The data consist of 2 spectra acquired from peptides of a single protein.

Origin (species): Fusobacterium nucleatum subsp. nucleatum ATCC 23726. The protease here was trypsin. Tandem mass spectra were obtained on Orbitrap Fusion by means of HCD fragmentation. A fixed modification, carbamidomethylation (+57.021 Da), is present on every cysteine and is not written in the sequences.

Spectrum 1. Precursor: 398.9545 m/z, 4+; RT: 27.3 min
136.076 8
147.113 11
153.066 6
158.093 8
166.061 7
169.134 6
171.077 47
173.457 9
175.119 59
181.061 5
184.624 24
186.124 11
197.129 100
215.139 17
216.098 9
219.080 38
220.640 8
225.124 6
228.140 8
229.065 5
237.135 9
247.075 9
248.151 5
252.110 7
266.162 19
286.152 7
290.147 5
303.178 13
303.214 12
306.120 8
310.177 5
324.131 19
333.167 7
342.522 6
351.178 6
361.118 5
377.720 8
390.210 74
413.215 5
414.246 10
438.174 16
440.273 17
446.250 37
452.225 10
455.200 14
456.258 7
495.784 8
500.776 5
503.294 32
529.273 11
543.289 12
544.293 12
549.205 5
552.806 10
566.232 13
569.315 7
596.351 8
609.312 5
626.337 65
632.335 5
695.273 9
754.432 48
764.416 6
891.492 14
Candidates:
#1 EIDMNVHKGEHKR (prob. 99%)
Identified fragments: 626.337 (y5) | 175.119 (y1) | 754.432 (y6) | 446.250 (y7^2) | 440.273 (y3) | 215.139 (a2) | 891.492 (y7) | 303.214 (y2) | 544.293 (y9-NH3^2) | 452.225 (internal HKGE) | 552.806 (y9^2) | 158.093 (y1-NH3) | 220.640 (y3^2) | 495.784 (y8^2) | 377.720 (y6^2) | 569.315 (y4) | 225.124 (b2-H2O) | 351.178 (internal NVH) | 361.118 (internal DMN) | 609.312 (y5-NH3)
Apparently also in the isolation window: DAHNQELSQR, charge 3, m/z 399.86; its peaks: 303.178 (y2) | 324.131 (b3) | 390.210 (y3) | 438.174 (b4) | 503.294 (y4) | 566.232 (b5) | 632.335 (y5) | 695.273 (b6)

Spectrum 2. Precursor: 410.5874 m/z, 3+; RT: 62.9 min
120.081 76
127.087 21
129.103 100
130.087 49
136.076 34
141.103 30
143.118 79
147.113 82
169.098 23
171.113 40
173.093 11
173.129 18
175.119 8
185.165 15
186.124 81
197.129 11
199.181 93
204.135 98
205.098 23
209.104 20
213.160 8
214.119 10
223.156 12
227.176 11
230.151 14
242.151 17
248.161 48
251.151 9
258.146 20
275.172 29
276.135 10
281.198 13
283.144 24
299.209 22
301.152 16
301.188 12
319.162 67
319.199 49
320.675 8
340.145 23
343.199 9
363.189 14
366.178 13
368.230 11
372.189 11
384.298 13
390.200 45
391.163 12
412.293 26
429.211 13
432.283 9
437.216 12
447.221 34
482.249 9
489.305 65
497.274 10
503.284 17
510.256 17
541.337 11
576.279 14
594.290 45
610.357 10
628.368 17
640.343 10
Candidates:
#1 KAVIESIGIATK (prob. 99%)
Identified fragments: 129.103 (y1-H2O) | 147.113 (y1) | 489.305 (y5) | 319.199 (y3) | 130.087 (y1-NH3) | 248.161 (y2) | 141.103 (b3-H2O^2) | 412.293 (b4) | 299.209 (b3) | 258.146 (internal SIG) | 628.368 (b6) | 242.151 (internal GIA) | 230.151 (y2-H2O) | 281.198 (b3-H2O) | 384.298 (a4) | 301.188 (y3-H2O) | 541.337 (b5) | 610.357 (b6-H2O) | 432.283 (y4) | 343.199 (internal GIAT)
Apparently also in the isolation window: NVGIMAHIDAGK, charge 3, m/z 409.22; its peaks: 204.135 (y2) | 214.119 (b2) | 275.172 (y3) | 390.200 (y4) | 503.284 (y5) | 640.343 (y6)

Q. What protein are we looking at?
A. glutamate formimidoyltransferase (ftcD, D5RBK0).

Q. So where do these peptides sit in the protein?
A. KAVIESIGIATK (60-71), EIDMNVHKGEHKR (72-84).

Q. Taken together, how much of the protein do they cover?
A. 25 out of 321 residues (8%).